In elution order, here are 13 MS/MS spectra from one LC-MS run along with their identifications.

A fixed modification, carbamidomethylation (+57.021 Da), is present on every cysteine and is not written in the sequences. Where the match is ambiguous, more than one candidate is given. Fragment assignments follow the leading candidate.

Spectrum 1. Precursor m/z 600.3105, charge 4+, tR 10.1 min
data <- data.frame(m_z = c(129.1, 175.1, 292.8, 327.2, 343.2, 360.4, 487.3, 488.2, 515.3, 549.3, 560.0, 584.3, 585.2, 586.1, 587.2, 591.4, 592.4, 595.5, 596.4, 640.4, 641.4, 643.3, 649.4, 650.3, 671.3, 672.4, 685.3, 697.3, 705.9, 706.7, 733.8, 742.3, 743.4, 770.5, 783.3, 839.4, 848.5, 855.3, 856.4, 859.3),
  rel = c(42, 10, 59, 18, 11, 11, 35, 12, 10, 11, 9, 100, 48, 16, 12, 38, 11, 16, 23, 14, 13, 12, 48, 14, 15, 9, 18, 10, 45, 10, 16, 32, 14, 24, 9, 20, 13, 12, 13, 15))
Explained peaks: 175.1 y1 | 487.3 y4 | 584.3 y5 | 292.8 y5(2+) | 685.3 y6 | 343.2 y6(2+) | 859.3 y8 | 733.8 y20(3+) | 515.3 b5 | 643.3 b6 | 549.3 b10(2+) | 649.4 b12(2+) | 705.9 b13(2+) | 770.5 b14(2+) | 742.3 b21(3+) | 640.4 b12-H2O(2+) | 848.5 b16-H2O(2+) | 488.2 y4 isotope | 585.2 y5 isotope
Top hit: KAEDAKPQTQAELESSTPPSKR
Certainty: 99%
Chemical formula: C100H168N30O38 | Theoretical neutral mass: 2397.2136 Da | Error: -0.3 ppm | Intensity explained: 61% | Bonds covered: 11 of 21 | Measured neutral mass: 2397.213 Da

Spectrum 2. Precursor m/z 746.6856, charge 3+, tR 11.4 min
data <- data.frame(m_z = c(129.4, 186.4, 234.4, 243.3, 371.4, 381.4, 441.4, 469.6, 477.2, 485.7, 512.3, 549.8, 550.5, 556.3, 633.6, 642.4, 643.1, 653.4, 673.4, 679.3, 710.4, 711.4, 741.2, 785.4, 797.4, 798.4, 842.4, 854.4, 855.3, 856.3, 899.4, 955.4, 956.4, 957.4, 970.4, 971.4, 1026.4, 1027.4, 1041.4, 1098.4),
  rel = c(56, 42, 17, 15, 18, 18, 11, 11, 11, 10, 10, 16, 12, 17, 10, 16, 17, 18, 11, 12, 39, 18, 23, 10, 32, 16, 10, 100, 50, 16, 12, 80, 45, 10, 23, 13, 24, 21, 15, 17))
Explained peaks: 234.4 y2 | 381.4 y3 | 653.4 y6 | 710.4 y7 | 797.4 y8 | 854.4 y9 | 955.4 y10 | 1026.4 y11 | 556.3 b6 | 371.4 b9(2+) | 842.4 b10 | 970.4 b12 | 485.7 b12(2+) | 1041.4 b13 | 1098.4 b14 | 549.8 b14(2+) | 512.3 b13-H2O(2+) | 441.4 b5 or b11-H2O(2+) | 642.4 b16(2+) or a8 | 899.4 b11 or y21(2+) | 711.4 y7 isotope | 798.4 y8 isotope | 855.3 y9 isotope | 956.4 y10 isotope | 971.4 b12 isotope
Top hit: GKPSADGGATGAAGNATGSGGSQFSK
Certainty: 99%
Chemical formula: C90H144N30O37 | Theoretical neutral mass: 2237.0309 Da | Error: +1.8 ppm | Intensity explained: 70% | Bonds covered: 14 of 25 | Measured neutral mass: 2237.035 Da

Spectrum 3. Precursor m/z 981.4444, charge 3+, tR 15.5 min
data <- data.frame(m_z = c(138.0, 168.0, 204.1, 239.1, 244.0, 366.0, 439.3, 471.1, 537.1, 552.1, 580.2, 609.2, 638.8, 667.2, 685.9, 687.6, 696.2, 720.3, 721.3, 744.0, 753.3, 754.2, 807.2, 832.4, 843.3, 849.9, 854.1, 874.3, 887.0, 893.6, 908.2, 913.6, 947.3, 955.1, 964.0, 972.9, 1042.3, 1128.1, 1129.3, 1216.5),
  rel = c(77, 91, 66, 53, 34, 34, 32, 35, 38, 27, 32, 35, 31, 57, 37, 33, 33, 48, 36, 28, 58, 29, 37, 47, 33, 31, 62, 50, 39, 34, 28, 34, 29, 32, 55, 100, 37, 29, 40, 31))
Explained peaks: 204.1 y2 | 552.1 y6 | 609.2 y7 | 696.2 y8 | 753.3 y9 | 854.1 y10 | 955.1 y11 | 1042.3 y12 | 1129.3 y13 | 1216.5 y14 | 908.2 y20(2+) | 471.1 b4 | 1128.1 b13 | 807.2 b18(2+) | 754.2 y9 isotope
Top hit: LNNEAAAASSGAAAGDNQLSSSTTGSGSSSSGK
Certainty: 90%
Chemical formula: C113H188N38O54 | Theoretical neutral mass: 2941.3133 Da | Error: -0.7 ppm | Intensity explained: 34% | Bonds covered: 13 of 32 | Measured neutral mass: 2941.311 Da

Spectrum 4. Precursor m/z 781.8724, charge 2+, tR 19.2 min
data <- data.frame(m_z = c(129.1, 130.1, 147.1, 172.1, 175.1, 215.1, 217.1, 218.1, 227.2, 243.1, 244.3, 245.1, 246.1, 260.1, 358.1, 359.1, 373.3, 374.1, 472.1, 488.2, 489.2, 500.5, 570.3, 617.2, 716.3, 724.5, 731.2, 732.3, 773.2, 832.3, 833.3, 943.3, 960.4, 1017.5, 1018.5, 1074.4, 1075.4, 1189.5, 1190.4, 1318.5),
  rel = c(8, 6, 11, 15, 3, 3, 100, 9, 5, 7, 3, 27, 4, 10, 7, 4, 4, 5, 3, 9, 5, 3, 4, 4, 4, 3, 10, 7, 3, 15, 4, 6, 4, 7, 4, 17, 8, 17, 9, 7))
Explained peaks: 147.1 y1 | 260.1 y2 | 373.3 y3 | 488.2 y4 | 617.2 y5 | 960.4 y8 | 1017.5 y9 | 1074.4 y10 | 1189.5 y11 | 1318.5 y12 | 716.3 y13(2+) | 245.1 b2 | 374.1 b3 | 489.2 b4 | 1190.4 b11 | 129.1 y1-H2O | 243.1 y2-NH3 | 227.2 b2-H2O | 217.1 a2 | 731.2 b7 or y6 | 832.3 y7 or b8 | 1018.5 y9 isotope
Top hit: MIEDGGQTNEDILK
Certainty: 99%
Chemical formula: C64H107N17O26S | Theoretical neutral mass: 1561.7294 Da | Error: +0.5 ppm | Intensity explained: 75% | Bonds covered: 11 of 13 | Measured neutral mass: 1561.730 Da

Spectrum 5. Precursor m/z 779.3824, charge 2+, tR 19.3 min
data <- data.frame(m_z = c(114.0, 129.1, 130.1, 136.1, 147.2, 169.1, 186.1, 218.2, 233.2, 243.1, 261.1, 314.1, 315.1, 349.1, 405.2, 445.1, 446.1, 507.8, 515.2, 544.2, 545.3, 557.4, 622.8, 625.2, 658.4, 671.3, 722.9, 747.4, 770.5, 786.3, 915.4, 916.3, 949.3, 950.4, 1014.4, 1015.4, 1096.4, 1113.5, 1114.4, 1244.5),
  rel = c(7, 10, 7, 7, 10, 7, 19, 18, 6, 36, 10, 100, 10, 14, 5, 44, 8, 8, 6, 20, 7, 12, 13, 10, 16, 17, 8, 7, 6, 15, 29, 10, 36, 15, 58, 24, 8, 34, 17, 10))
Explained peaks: 147.2 y1 | 218.2 y2 | 515.2 y5 | 671.3 y6 | 786.3 y7 | 915.4 y8 | 1014.4 y9 | 507.8 y9(2+) | 1113.5 y10 | 557.4 y10(2+) | 1244.5 y11 | 622.8 y11(2+) | 658.4 y12(2+) | 722.9 y13(2+) | 114.0 b1 | 243.1 b2 | 314.1 b3 | 445.1 b4 | 544.2 b5 | 129.1 y1-H2O | 1096.4 y10-NH3 | 625.2 b6-H2O | 770.5 parent-H2O(2+) | 446.1 b4 isotope | 545.3 b5 isotope | 916.3 y8 isotope | 1015.4 y9 isotope | 1114.4 y10 isotope
Top hit: (ac)-AEAMVVEDRPAEAK
Certainty: 99%
Chemical formula: C65H108N18O24S | Theoretical neutral mass: 1556.7505 Da | Error: -0.1 ppm | Intensity explained: 80% | Bonds covered: 11 of 13 | Measured neutral mass: 1556.750 Da

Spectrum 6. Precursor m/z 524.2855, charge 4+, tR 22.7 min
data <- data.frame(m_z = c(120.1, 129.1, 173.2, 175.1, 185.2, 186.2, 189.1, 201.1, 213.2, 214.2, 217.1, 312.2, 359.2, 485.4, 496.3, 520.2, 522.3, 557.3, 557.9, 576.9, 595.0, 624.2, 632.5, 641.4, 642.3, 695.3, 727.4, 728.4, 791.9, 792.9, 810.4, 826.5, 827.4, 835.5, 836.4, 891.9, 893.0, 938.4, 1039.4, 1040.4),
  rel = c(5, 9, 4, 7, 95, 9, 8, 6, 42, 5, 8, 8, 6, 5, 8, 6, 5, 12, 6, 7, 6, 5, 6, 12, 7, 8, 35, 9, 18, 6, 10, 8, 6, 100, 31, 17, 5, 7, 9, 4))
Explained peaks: 175.1 y1 | 359.2 y3 | 496.3 y4 | 624.2 y5 | 695.3 y6 | 810.4 y7 | 938.4 y8 | 1039.4 y9 | 576.9 y10(2+) | 727.4 y13(2+) | 485.4 y13(3+) | 791.9 y14(2+) | 835.5 y15(2+) | 557.3 y15(3+) | 891.9 y16(2+) | 213.2 b2 | 312.2 b3 | 632.5 y11-H2O(2+) | 826.5 y15-H2O(2+) | 185.2 a2 | 641.4 b6 or y11(2+) | 1040.4 y9 isotope
Top hit: VIVISEGDELTKDAQHALR
Certainty: 99%
Chemical formula: C90H152N26O31 | Theoretical neutral mass: 2093.1117 Da | Error: +0.6 ppm | Intensity explained: 76% | Bonds covered: 14 of 18 | Measured neutral mass: 2093.113 Da

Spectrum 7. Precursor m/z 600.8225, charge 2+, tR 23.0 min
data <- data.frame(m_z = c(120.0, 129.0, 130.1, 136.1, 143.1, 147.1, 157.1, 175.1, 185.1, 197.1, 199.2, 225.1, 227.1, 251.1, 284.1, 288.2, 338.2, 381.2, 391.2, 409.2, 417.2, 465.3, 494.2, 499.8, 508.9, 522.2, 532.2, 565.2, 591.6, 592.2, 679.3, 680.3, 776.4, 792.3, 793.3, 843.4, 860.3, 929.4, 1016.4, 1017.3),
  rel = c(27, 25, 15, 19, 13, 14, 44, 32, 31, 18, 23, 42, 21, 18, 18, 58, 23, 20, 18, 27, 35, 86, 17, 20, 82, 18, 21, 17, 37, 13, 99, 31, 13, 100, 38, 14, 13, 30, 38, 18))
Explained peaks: 175.1 y1 | 288.2 y2 | 417.2 y3 | 532.2 y4 | 679.3 y5 | 792.3 y6 | 929.4 y7 | 465.3 y7(2+) | 1016.4 y8 | 508.9 y8(2+) | 565.2 y9(2+) | 185.1 b2 | 409.2 b4 | 522.2 b5 | 499.8 y8-H2O(2+) | 391.2 b4-H2O | 381.2 a4 | 157.1 a2 or y1-H2O | 591.6 parent-H2O(2+) | 120.0 F immonium | 680.3 y5 isotope | 793.3 y6 isotope | 1017.3 y8 isotope
Top hit: ALSHLFDELR
Certainty: 99%
Chemical formula: C54H85N15O16 | Theoretical neutral mass: 1199.6299 Da | Error: +0.5 ppm | Intensity explained: 74% | Bonds covered: 9 of 9 | Measured neutral mass: 1199.630 Da

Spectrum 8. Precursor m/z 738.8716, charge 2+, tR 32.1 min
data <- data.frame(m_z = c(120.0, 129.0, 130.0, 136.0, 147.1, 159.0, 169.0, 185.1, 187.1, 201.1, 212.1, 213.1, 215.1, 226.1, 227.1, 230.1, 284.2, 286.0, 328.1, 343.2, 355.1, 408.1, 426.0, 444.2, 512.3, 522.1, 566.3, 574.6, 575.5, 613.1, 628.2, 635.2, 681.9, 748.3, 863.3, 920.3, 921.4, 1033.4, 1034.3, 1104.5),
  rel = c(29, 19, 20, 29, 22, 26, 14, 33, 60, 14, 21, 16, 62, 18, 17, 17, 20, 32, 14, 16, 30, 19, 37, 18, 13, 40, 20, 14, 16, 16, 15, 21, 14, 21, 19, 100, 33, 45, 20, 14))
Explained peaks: 147.1 y1 | 408.1 y3 | 522.1 y4 | 635.2 y5 | 748.3 y6 | 863.3 y7 | 920.3 y8 | 1033.4 y9 | 1104.5 y10 | 215.1 b2 | 286.0 b3 | 444.2 b5 | 129.0 y1-H2O | 130.0 y1-NH3 | 230.1 y2-H2O | 355.1 b4-H2O | 426.0 b5-H2O | 187.1 a2 | 921.4 y8 isotope | 1034.3 y9 isotope
Top hit: DVASALGDLINCTK
Certainty: 99%
Chemical formula: C61H105N17O23S | Theoretical neutral mass: 1475.7290 Da | Error: -0.2 ppm | Intensity explained: 64% | Bonds covered: 11 of 13 | Measured neutral mass: 1475.729 Da

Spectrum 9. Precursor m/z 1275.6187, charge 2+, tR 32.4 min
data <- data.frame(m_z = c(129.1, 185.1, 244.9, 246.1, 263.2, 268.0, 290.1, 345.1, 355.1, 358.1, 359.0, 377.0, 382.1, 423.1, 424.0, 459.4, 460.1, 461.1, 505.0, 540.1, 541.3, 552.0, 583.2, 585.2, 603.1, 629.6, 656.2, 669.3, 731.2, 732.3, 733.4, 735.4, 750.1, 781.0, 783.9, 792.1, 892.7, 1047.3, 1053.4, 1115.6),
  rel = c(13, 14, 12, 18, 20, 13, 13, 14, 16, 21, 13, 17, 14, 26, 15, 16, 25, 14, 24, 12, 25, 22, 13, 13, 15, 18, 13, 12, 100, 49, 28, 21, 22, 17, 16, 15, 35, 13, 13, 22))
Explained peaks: 246.1 y2 | 377.0 y3 | 731.2 y7 | 892.7 y17(2+) | 263.2 b2 | 423.1 b3 | 552.0 b4 | 129.1 y1-H2O | 244.9 b2-H2O | 750.1 b6-NH3 | 732.3 y7 isotope
Top hit: VYCESQPM(ox)LPLGLSDIPGEAMVK
Certainty: 90%
Chemical formula: C111H180N26O36S3 | Theoretical neutral mass: 2549.2216 Da | Error: +0.5 ppm | Intensity explained: 41% | Bonds covered: 7 of 22 | Measured neutral mass: 2549.223 Da

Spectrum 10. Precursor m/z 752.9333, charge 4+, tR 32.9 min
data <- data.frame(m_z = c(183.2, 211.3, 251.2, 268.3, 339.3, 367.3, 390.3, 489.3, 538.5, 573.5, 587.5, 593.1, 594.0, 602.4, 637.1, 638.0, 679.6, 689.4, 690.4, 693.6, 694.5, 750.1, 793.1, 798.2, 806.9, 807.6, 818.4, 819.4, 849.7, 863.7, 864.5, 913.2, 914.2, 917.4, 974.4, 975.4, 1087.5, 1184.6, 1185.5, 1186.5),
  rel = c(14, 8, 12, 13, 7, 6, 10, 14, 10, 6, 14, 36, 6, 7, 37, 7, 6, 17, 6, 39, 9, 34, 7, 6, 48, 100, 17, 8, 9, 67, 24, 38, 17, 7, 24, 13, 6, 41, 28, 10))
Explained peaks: 390.3 y3 | 489.3 y4 | 602.4 y5 | 689.4 y6 | 818.4 y7 | 917.4 y8 | 974.4 y9 | 1087.5 y10 | 1184.6 y11 | 593.1 y11(2+) | 587.5 b10(2+) | 637.1 b11(2+) | 693.6 b12(2+) | 750.1 b13(2+) | 806.9 b14(2+) | 538.5 b14(3+) | 863.7 b15(2+) | 913.2 b16(2+) | 798.2 b14-H2O(2+) | 690.4 y6 isotope | 819.4 y7 isotope | 1185.5 y11 isotope
Top hit: KGLVIDHCHLVILNIVPLGVESLVTNR
Certainty: 99%
Chemical formula: C135H230N38O37S | Theoretical neutral mass: 3007.7005 Da | Error: +1.2 ppm | Intensity explained: 65% | Bonds covered: 15 of 26 | Measured neutral mass: 3007.704 Da

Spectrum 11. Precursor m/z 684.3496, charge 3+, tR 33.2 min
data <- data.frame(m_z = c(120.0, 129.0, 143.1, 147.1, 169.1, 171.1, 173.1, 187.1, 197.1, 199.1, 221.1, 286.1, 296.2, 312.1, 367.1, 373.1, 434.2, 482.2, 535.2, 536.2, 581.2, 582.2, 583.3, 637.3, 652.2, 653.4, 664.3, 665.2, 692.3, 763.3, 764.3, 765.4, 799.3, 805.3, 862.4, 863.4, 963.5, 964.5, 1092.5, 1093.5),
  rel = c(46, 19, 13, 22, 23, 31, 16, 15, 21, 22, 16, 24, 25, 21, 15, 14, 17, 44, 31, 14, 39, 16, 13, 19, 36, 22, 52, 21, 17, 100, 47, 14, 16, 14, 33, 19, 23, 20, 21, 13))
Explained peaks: 147.1 y1 | 434.2 y4 | 535.2 y5 | 664.3 y6 | 763.3 y7 | 862.4 y8 | 963.5 y9 | 1092.5 y10 | 171.1 b2 | 286.1 b3 | 581.2 b6 | 652.2 b7 | 799.3 b8 | 129.0 y1-H2O | 143.1 a2 | 482.2 b5 or y9(2+) | 120.0 F immonium | 536.2 y5 isotope | 582.2 b6 isotope | 665.2 y6 isotope | 764.3 y7 isotope | 863.4 y8 isotope | 1093.5 y10 isotope
Top hit: VADPVVAFCETVVETSSLK
Certainty: 99%
Chemical formula: C90H147N21O31S | Theoretical neutral mass: 2050.0293 Da | Error: -1.1 ppm | Intensity explained: 69% | Bonds covered: 13 of 18 | Measured neutral mass: 2050.027 Da

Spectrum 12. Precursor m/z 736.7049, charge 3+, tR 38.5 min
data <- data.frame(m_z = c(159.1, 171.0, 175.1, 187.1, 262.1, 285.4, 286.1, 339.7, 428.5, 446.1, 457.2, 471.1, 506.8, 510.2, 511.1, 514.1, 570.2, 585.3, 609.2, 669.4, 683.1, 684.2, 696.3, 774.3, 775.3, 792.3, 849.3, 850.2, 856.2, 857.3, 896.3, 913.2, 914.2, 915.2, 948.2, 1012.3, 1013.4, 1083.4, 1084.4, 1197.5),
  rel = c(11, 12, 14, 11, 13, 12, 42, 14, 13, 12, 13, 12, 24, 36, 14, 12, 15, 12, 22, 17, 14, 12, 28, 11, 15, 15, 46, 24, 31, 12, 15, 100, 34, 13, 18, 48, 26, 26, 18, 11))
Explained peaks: 175.1 y1 | 262.1 y2 | 510.2 y4 | 609.2 y5 | 696.3 y6 | 856.2 y7 | 428.5 y7(2+) | 913.2 y8 | 1012.3 y9 | 1083.4 y10 | 187.1 b2 | 286.1 b3 | 570.2 b6 | 683.1 b7 | 159.1 a2 | 471.1 a5 | 457.2 y8(2+) or b9(2+) | 506.8 b10(2+) or y9(2+) | 896.3 b9-NH3 or y8-NH3 | 511.1 y4 isotope | 857.3 y7 isotope | 914.2 y8 isotope | 1013.4 y9 isotope | 1084.4 y10 isotope
Top hit: ADVVNAITEVLAVGCSVTM(ox)SR
Certainty: 99%
Chemical formula: C91H158N26O33S2 | Theoretical neutral mass: 2207.0926 Da | Error: +0.1 ppm | Intensity explained: 70% | Bonds covered: 13 of 20 | Measured neutral mass: 2207.093 Da

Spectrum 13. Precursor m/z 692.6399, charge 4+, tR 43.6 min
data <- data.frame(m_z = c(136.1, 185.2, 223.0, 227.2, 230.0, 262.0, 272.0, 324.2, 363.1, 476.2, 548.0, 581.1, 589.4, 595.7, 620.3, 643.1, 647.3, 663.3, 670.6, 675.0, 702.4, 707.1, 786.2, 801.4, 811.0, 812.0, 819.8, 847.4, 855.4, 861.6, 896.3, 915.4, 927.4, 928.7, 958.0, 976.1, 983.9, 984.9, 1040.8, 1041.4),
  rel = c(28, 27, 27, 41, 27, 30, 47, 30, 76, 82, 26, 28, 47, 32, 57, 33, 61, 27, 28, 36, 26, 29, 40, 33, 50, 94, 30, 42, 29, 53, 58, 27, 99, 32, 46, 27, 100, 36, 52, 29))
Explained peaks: 262.0 y2 | 363.1 y3 | 476.2 y4 | 589.4 y5 | 801.4 y7 | 812.0 y15(2+) | 896.3 y17(2+) | 647.3 b6 | 847.4 b8 | 927.4 b18(2+) | 983.9 b19(2+) | 1040.8 b20(2+)
Top hit: IPPNPQEAEAVSAAVHELLLVLLTSR
Certainty: 90%
Chemical formula: C124H207N33O38 | Theoretical neutral mass: 2766.5280 Da | Error: +0.9 ppm | Intensity explained: 45% | Bonds covered: 11 of 25 | Measured neutral mass: 2766.530 Da

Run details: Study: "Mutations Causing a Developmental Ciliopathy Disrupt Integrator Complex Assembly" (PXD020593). Species in the dataset: Drosophila melanogaster and Homo sapiens. Conditions of this sample: strain: S2. Proteolysis was carried out with trypsin. MS instrument: Orbitrap Fusion. Fragment masses are of low resolution, good to about 0.5 m/z.